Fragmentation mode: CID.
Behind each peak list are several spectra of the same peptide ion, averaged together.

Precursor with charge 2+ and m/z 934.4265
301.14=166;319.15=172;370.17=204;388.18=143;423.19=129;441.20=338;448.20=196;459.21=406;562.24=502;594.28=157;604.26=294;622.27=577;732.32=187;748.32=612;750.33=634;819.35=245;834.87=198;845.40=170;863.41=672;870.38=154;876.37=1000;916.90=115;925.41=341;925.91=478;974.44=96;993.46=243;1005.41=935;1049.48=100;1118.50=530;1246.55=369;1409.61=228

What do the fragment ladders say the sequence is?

Precursor at m/z 934.4265 and 2+, hence neutral mass 1866.838 Da.

Starting from water plus a proton (19.018), the y series reads from the C-terminus:
y? 319.15: +300.13 = possibly H + Y, or N + W (order not shown)
y? 448.20: +129.05 = E
y? 562.24: +114.04 = N
y? 748.32: +186.08 = W
y? 819.35: +71.03 = A
y? 876.37: +57.02 = G
y? 1005.41: +129.04 = E
y? 1118.50: +113.09 = L/I
y? 1246.55: +128.05 = Q
y? 1409.61: +163.06 = Y
From the end of the y ladder to the whole peptide (MH+): 458.24 = an unread stretch

Take a proton (1.007) as the start and read the b series from the N-terminus:
b? 301.14: +300.13 = possibly H + Y, or N + W (order not shown)
b? 388.18: +87.04 = S
b? 459.21: +71.03 = A
b? 622.27: +163.06 = Y
b? 750.33: +128.06 = Q
b? 863.41: +113.08 = L/I
b? 1049.48: +186.07 = possibly W, or A + D, or E + G (order not shown)

So far the sequence reads (300.13 Da)SAYQLEGAWNE(300.13 Da), with masses in place of the unread parts. L is written for L/I.

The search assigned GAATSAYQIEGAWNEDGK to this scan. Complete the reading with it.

Gap 300.13 -> GAAT (300.143)
Gap 300.13 -> DGK (300.143)
Total: 1866.838 Da calculated, 1866.838 Da from the precursor.

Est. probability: 99%
Peaks accounted for: 319.15 (y3); 448.20 (y4); 562.24 (y5); 748.32 (y6); 819.35 (y7); 876.37 (y8); 1005.41 (y9); 1118.50 (y10); 1246.55 (y11); 1409.61 (y12); 834.87 (y15 2+); 870.38 (y16 2+); 301.14 (b4); 388.18 (b5); 459.21 (b6); 622.27 (b7); 750.33 (b8); 863.41 (b9); 1049.48 (b11); 370.17 (b5-H2O); 441.20 (b6-H2O); 604.26 (b7-H2O); 732.32 (b8-H2O); 845.40 (b9-H2O); 974.44 (b10-H2O); 594.28 (a7); 925.41 (precursor-H2O 2+); 925.91 (precursor-NH3 2+)